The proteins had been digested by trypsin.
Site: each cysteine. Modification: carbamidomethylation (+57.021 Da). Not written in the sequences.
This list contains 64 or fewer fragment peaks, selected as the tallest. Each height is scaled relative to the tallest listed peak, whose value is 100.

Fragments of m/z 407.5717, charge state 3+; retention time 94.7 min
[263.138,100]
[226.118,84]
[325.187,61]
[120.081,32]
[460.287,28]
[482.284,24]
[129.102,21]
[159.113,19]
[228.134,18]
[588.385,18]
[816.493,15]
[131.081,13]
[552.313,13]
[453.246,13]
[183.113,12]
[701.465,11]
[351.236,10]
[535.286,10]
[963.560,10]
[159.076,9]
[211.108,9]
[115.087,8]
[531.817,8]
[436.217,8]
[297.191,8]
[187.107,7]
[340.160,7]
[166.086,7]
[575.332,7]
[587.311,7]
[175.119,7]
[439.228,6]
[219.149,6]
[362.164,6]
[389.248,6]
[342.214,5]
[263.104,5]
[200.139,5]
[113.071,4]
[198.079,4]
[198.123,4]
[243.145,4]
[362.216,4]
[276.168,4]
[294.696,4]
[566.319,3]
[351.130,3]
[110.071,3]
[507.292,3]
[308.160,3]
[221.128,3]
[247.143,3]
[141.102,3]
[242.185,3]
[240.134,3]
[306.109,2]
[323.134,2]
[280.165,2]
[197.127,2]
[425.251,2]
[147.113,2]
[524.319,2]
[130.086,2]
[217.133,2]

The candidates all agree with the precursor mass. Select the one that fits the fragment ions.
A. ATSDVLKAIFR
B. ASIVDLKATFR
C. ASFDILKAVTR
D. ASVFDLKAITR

Candidate D.

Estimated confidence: very strong, 99%
Annotated peaks:
- y1, 175.119
- y2, 276.168
- y3, 389.248
- y4, 460.287
- y5, 588.385
- y5++, 294.696
- y6, 701.465
- y6++, 351.236
- y7, 816.493
- y8, 963.560
- y8++, 482.284
- y9++, 531.817
- y10++, 575.332
- b2, 159.076
- b3-H2O, 240.134
- a2, 131.081
- immonium F, 120.081